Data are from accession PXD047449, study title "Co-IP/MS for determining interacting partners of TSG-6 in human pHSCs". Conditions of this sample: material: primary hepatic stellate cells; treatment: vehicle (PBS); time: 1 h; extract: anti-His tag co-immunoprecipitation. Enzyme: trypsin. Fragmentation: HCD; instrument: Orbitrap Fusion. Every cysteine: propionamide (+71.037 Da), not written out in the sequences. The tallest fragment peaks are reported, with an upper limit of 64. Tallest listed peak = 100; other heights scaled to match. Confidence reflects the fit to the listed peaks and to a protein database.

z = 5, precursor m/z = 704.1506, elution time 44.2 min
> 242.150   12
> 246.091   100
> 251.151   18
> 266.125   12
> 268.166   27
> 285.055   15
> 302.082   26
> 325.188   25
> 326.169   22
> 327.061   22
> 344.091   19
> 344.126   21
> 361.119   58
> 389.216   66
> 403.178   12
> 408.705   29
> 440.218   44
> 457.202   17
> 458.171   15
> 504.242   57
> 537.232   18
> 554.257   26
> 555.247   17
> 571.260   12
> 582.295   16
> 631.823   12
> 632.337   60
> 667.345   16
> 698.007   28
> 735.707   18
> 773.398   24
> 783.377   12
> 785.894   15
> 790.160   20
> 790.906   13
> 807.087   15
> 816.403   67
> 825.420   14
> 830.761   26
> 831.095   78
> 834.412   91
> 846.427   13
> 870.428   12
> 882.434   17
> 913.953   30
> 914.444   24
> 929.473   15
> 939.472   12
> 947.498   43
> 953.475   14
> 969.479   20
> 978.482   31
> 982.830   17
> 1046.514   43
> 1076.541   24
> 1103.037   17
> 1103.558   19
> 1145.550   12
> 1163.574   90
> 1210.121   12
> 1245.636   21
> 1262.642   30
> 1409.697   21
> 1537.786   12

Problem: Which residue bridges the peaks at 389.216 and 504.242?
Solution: It works out to 115.026, which fits aspartate (D) (residue mass 115.027).

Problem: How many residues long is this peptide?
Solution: 30 amino acid residues.

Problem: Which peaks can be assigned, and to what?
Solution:
- y3, 389.216
- y4, 504.242
- y5, 632.337
- y6, 834.412
- y7, 947.498
- y8, 1076.541
- y9, 1163.574
- y9^2, 582.295
- y10, 1262.642
- y10^2, 631.823
- y11, 1409.697
- y12, 1537.786
- y14^2, 870.428
- y15^2, 913.953
- y17^2, 1046.514
- y17^3, 698.007
- y18^3, 735.707
- y19^3, 773.398
- y20^2, 1210.121
- y20^3, 807.087
- y21^2, 1245.636
- y21^3, 830.761
- y25^3, 982.830
- b2, 246.091
- b3, 361.119
- b4, 458.171
- b5, 571.260
- y6-H2O, 816.403
- y6-H2O^2, 408.705
- y9-H2O, 1145.550
- y16-NH3^2, 969.479
- b3-NH3, 344.091
- internal LH, 251.151
- internal HQ, 266.125
- internal PLN, 325.188
- internal DPL, 326.169
- internal MDP, 344.126
- internal DPLN, 440.218
- internal LNDN, 457.202
- internal PLNDN, 554.257
- internal PLNDNI, 667.345

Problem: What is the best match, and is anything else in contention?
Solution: NMDPLNDNIATLLHQSSDKFVSELW(+15.99)KDVDR
Estimated confidence: 90%
Alternatives: none

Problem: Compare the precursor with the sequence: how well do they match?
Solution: We calculate m/z 704.1471, so the error is +5.0 ppm.

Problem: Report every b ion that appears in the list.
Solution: b2, b3, b4 and b5.